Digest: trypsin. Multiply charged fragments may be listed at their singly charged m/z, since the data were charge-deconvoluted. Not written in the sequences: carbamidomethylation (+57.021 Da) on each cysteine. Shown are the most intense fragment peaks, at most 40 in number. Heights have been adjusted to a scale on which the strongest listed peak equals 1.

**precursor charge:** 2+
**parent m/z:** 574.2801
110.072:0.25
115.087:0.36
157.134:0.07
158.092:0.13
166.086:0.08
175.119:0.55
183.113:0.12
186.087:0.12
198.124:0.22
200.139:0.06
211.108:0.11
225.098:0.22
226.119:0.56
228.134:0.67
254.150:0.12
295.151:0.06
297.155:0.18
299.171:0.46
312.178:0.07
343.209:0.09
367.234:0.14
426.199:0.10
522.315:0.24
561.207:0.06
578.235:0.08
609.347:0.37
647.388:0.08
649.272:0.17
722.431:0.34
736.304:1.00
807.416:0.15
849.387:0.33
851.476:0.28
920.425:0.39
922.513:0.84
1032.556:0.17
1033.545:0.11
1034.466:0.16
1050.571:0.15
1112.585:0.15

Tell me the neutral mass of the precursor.
First m/z − 1.00728, then × 2: 1146.546 Da.

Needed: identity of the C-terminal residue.
It is arginine (R).

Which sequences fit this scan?
INAISANCER (very high, 99%)

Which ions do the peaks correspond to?
175.12 y1 +R, 578.24 y4 +NCE, 649.27 y5 +A, 736.30 y6 +S, 849.39 y7 +I, 920.43 y8 +A, 1034.47 y9 +N, 228.13 b2 +IN, 299.17 b3 +A, 158.09 y1-NH3, 561.21 y4-NH3, 211.11 b2-NH3, 200.14 a2, 186.09 internal-NA

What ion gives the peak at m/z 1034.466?
The signal at m/z 1034.466 is annotated y9: the last 9 residues (NAISANCER), charge 1+.

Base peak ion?
The ion at m/z 736.304 is y6, corresponding to the last 6 residues (SANCER), charge 1+.

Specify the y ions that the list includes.
y1, y4, y5, y6, y7, y8 and y9.